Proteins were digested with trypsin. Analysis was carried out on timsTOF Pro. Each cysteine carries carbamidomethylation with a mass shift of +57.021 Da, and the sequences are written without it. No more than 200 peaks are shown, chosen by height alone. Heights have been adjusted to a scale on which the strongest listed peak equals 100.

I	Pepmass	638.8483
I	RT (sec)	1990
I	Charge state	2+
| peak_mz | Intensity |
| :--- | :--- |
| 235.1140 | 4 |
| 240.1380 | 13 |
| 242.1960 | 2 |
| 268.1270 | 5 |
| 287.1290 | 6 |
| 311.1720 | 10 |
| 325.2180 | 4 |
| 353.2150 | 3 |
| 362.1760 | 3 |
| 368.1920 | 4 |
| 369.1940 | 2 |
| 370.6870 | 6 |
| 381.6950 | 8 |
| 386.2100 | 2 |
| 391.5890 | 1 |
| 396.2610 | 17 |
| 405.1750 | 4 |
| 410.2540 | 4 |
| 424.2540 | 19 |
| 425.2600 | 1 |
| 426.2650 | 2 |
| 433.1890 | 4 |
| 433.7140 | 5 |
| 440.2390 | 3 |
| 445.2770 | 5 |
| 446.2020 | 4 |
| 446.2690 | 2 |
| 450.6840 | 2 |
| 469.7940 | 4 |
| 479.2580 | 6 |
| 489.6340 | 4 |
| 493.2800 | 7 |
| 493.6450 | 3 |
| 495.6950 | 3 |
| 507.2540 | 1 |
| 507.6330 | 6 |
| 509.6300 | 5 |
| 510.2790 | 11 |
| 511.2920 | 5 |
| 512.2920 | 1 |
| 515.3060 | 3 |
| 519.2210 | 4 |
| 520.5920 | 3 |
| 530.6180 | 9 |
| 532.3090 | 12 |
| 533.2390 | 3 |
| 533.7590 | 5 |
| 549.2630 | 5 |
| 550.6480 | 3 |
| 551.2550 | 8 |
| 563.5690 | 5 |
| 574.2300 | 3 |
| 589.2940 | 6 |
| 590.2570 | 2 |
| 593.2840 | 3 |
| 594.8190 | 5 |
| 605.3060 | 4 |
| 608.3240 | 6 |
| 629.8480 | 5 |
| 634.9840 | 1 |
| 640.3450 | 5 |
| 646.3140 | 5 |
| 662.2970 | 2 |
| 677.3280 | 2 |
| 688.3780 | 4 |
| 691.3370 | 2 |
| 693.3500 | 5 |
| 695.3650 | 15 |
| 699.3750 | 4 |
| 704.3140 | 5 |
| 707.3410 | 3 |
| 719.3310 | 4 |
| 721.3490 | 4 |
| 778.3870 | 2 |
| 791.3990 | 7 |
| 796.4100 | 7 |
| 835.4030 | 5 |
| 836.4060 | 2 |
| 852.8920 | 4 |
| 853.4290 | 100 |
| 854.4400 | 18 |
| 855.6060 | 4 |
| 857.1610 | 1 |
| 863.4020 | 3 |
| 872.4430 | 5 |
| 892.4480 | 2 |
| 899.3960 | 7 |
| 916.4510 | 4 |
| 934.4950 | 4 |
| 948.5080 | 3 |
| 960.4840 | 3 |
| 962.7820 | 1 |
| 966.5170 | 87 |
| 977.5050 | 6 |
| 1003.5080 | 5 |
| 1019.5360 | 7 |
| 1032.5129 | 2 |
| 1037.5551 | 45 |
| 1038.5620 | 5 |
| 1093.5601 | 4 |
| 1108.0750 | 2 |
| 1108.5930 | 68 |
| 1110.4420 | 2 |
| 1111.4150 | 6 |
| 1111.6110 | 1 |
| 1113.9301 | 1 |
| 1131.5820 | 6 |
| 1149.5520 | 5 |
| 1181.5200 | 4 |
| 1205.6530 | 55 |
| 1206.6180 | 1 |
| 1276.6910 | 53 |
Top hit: APAAIGTYSQAVK (prob. 99%)
Formula: C57H93N15O18; Calculated mass: 1275.6823 Da; Mass error: -0.2 ppm; Measured neutral mass: 1275.682 Da; Residues the ladder does not order: A11-K13
Annotation:
853.4290	y8
966.5170	y9
1108.5930	y11
1205.6530	y12
1276.6910	p
1037.5551	y10
424.2540	b5
854.4400	y8 13C
396.2610	a5
695.3650	y6
240.1380	b3
532.3090	y5
510.2790	y10-H2O(2+)
311.1720	b4
796.4100	y7
1019.5360	y10-H2O
594.8190	y12-NH3(2+)
445.2770	y4
629.8480	p-H2O(2+)
1038.5620	y10 13C
353.2150	int PAAI
960.4840	b10
948.5080	y9-H2O
425.2600	b5 13C